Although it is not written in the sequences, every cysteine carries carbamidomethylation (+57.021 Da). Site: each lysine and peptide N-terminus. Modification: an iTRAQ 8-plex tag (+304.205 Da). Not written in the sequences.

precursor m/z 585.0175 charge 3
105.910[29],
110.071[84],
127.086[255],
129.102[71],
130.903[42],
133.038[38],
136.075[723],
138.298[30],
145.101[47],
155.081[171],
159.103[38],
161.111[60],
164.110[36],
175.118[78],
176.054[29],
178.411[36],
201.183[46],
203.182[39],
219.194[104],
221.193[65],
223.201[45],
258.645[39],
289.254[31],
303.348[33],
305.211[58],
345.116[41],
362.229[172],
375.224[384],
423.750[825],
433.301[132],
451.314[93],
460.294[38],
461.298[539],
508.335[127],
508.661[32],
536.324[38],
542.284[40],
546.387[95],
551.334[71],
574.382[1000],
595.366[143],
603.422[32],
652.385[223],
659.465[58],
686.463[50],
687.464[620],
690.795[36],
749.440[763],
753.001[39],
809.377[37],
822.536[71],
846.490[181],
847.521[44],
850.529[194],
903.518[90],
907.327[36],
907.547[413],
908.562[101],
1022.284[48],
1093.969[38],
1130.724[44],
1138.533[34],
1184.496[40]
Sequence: GVLLYGPPGSGK
Match confidence: 99%
Calculated mass: 1752.0395 Da
Error: -5.0 ppm
Cleavages seen: 11 of 11
Residues whose order the peaks leave open: none
Interpreted peaks: 127.086 = int. GP-CO, 136.075 = imm. Y, 155.081 = int. GP, 305.211 = tag ion, 362.229 = b1, 375.224 = y5²⁺, 423.750 = y6²⁺, 433.301 = a2, 451.314 = y1, 461.298 = b2, 508.335 = y2, 546.387 = a3, 574.382 = b3, 595.366 = y3, 652.385 = y4, 659.465 = a4, 687.464 = b4, 749.440 = y5, 822.536 = a5, 846.490 = y6, 850.529 = b5, 903.518 = y7, 907.547 = b6, 908.562 = b6 isotope

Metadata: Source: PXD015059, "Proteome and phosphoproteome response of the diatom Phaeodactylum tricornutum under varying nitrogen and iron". The biological source of the sample is Phaeodactylum tricornutum. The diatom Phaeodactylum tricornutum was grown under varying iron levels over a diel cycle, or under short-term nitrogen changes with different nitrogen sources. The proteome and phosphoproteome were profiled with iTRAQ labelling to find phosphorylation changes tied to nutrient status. Conditions of this sample: material: cells; fraction: fraction 2. Source instrument: LTQ Orbitrap Velos.